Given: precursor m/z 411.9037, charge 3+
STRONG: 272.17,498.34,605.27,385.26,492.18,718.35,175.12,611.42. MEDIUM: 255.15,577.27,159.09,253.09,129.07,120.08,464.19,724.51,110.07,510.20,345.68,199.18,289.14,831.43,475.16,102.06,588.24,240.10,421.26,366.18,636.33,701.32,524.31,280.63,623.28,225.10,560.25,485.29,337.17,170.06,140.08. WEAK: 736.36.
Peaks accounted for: 175.12 [y1 +R], 272.17 [y2 +P], 385.26 [y3 +I], 498.34 [y4 +I], 611.42 [y5 +I], 724.51 [y6 +I], 510.20 [b4], 623.28 [b5 +I], 736.36 [b6 +I], 255.15 [y2-NH3], 240.10 [b2-H2O], 492.18 [b4-H2O], 605.27 [b5-H2O], 718.35 [b6-H2O], 831.43 [b7-H2O], 102.06 [a1], 225.10 [internal DH-CO], 253.09 [internal DH], 366.18 [internal DHI], 110.07 [imm H]
Best match: EQDHIIIIPR (0.99)
Backbone bonds with an ion: 6 of 9; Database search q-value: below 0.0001; Measured neutral mass: 1232.689 Da; Residues whose order the peaks leave open: E1-H4

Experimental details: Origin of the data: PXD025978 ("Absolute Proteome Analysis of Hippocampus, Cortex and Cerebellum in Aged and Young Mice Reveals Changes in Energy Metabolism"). Sample organism: Mus musculus. The sample: strain: C57BL/10J; extract: SDS lysate, MED FASP LysC and trypsin digest. Protease used: trypsin. Which instrument and fragmentation? Q Exactive HF and HCD.